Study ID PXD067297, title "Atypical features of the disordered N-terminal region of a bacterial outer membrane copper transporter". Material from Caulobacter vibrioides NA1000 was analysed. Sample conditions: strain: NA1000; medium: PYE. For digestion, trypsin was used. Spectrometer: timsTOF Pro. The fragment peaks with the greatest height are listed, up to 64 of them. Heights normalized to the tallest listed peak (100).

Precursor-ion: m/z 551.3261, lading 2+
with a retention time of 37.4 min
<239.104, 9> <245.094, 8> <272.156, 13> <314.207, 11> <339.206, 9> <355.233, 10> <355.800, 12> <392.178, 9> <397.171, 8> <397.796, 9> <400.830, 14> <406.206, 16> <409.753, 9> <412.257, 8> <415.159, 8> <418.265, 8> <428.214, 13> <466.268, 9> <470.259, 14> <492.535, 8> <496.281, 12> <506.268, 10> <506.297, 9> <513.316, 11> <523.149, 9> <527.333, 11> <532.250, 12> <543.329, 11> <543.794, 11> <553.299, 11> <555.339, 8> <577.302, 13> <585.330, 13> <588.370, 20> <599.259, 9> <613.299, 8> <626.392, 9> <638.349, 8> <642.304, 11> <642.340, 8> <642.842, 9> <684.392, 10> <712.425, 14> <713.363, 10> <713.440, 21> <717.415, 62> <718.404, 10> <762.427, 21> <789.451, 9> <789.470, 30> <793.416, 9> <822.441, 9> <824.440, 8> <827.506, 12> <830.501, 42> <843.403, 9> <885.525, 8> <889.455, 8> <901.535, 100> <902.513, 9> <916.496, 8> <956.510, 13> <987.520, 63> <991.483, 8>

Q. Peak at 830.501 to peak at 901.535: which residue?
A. Gap of 71.034 observed, consistent with residue mass 71.037 for alanine (A).

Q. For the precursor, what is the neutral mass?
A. The neutral mass is 1100.638 Da, from (m/z − 1.00728) × 2.

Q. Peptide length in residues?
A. A total of 11 residues.

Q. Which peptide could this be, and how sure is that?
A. SIALEAVGLTK - near certain

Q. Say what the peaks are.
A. b3 = 272.156; y4 = 418.265; b5-H2O = 496.281; b6 = 585.330; y6 = 588.370; b7 = 684.392; y7 = 717.415; y8 = 830.501; y9 = 901.535